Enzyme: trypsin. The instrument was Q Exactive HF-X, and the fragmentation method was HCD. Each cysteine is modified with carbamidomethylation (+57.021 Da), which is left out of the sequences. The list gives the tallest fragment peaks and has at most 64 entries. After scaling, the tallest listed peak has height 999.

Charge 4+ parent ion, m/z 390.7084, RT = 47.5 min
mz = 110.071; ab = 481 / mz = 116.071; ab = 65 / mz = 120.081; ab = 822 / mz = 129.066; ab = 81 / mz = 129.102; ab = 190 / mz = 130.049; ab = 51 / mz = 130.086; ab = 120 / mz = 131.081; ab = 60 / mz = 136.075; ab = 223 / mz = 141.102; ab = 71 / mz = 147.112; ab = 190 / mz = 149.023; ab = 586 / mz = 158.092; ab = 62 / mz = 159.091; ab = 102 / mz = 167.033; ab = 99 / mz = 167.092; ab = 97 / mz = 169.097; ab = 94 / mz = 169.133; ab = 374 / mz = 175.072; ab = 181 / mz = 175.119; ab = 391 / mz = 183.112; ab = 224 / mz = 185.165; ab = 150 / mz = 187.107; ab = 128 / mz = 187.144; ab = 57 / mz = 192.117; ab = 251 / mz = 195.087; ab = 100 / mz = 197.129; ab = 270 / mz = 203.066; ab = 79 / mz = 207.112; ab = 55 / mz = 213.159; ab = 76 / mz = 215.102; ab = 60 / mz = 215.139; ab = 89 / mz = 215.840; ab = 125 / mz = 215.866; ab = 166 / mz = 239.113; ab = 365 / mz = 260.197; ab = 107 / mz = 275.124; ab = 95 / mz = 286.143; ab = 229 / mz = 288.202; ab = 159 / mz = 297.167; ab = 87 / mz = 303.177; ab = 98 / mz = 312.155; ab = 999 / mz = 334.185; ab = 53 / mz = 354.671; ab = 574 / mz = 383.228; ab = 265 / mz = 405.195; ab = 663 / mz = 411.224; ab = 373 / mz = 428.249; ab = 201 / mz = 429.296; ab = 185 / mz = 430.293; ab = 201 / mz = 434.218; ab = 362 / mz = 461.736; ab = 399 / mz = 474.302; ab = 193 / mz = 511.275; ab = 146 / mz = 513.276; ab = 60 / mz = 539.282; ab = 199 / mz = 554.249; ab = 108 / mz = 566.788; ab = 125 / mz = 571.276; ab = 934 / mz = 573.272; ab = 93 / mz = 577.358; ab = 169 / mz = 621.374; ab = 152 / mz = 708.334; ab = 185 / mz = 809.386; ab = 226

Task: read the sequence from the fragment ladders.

Precursor m/z 390.7084 at 4+ works out to 1558.804 Da neutral mass.

y ions in order from the C-terminus, measured from water plus a proton (19.018):
y1 175.119: +156.101 = R
y2 303.177: +128.058 = Q
y3 434.218: +131.041 = M
y4 571.276: +137.058 = H
y5 708.334: +137.058 = H
y6 809.386: +101.052 = T
From the last y ion to the intact peptide (MH+): 750.43 = an unresolved gap

We read the b series from the N-terminus, starting from a proton (1.007):
b2 197.129: +196.122 = a gap that could be P + V
b3 312.155: +115.026 = D
b4 411.224: +99.069 = V
b5 539.282: +128.058 = Q

From b 539.282, y 809.386 and the neutral mass: 212.15 = a gap that could be L/I + V

The steps fix {196.122}DVQ{212.15}THHMQR, where a mass stands for residues that they leave open.

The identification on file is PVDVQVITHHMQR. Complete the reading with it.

Gap 196.122 -> PV (196.121)
Gap 212.15 -> VI (212.152)
Its calculated mass is 1558.804 Da, and the precursor gives 1558.804.

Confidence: 99%
Peak assignments: [(312.16, "b3+"), (571.28, "y4+"), (405.20, "y6++"), (354.67, "y5++"), (110.07, "Imm-H"), (461.74, "y7++"), (175.12, "y1+"), (169.13, "a2+"), (411.22, "b4+"), (239.11, "internal-TH"), (434.22, "y3+"), (197.13, "b2+"), (383.23, "a4+"), (286.14, "y4++"), (809.39, "y6+"), (539.28, "b5+"), (708.33, "y5+"), (185.17, "internal-VI-CO"), (511.28, "y8++"), (187.11, "internal-VD-CO"), (566.79, "y9-NH3++"), (554.25, "y4-NH3+"), (303.18, "y2+"), (275.12, "internal-HH"), (215.14, "internal-IT"), (213.16, "internal-VI"), (158.09, "y1-NH3+"), (215.10, "internal-VD"), (187.14, "internal-IT-CO")]